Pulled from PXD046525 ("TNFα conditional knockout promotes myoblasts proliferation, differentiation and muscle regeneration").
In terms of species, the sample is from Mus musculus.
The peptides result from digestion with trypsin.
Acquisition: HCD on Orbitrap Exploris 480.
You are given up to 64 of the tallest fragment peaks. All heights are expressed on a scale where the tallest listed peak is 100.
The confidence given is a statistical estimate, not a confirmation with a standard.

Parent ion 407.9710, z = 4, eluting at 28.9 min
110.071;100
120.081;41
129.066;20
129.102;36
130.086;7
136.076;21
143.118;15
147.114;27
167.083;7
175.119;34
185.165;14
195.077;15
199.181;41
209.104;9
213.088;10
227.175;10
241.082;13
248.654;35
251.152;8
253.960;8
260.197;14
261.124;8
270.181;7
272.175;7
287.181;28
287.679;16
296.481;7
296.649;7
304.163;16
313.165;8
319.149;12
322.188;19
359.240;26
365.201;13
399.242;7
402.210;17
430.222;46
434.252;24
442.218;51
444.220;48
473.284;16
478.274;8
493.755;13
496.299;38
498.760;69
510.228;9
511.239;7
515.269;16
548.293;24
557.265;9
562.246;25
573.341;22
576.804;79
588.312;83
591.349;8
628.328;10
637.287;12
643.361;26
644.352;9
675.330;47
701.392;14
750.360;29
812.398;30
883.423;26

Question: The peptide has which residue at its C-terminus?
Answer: Arginine, written R.

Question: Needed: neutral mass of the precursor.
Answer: In daltons, 1627.855, from (m/z − 1.00728) × 4.

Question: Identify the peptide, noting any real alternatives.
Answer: HRPMDLHVFHALR (confidence 99%)

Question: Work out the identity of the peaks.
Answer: 110.071 immonium H; 444.220 b7(2+); 120.081 immonium F; 496.299 y4; 248.654 y4(2+); 175.119 y1; 359.240 y3; 643.361 y5; 322.188 y5(2+); 493.755 b8(2+); 637.287 b5; 319.149 b5(2+); 296.481 b7(3+)

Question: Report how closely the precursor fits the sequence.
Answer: Theoretical m/z = 407.9702, thus error = +1.9 ppm.

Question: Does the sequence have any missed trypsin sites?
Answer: Count: 0.

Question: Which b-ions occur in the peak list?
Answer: b5, b7 and b8.

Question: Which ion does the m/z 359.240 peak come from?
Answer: m/z 359.240 is due to y3, that is, the last 3 residues (ALR), charge 1+.